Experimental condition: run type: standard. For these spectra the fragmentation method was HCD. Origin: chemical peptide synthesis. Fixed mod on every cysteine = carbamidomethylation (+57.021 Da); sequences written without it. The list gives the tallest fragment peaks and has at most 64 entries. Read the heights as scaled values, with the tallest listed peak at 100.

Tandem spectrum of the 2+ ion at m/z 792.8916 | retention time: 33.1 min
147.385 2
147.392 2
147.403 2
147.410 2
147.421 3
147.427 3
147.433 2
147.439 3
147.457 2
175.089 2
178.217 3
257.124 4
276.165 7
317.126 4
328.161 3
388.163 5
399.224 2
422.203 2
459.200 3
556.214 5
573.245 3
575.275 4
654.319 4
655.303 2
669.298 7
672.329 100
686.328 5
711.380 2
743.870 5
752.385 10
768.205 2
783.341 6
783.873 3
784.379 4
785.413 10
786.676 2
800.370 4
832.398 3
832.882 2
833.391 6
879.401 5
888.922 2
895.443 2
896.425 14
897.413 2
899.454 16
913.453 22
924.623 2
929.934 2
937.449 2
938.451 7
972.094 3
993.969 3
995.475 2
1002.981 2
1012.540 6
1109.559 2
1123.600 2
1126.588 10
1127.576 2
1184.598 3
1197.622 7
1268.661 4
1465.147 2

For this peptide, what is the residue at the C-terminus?
Arginine, written R.

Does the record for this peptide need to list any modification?
Modifications to report: none.

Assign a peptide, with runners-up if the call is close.
AMNAANLNIPPSDTR (0.99)

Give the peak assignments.
y6 672.329
b9 913.453
y8 899.454
b9-NH3 896.425
y10 1126.588
y7 785.413
y11 1197.622
y2 276.165
b7-NH3 669.298
b8-NH3 783.341
y9 1012.540
b7 686.328
b4 388.163
b6-NH3 556.214
b3 317.126
y6-H2O 654.319
b8 800.370
y5 575.275
parent-NH3(2+) 784.379
y12 1268.661
int. NAA 257.124
b5 459.200
b6 573.245
y6-NH3 655.303
y10-NH3 1109.559
a2 175.089
b9-H2O 895.443

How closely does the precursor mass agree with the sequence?
Calculated m/z 792.8936 implies an error of -2.5 ppm.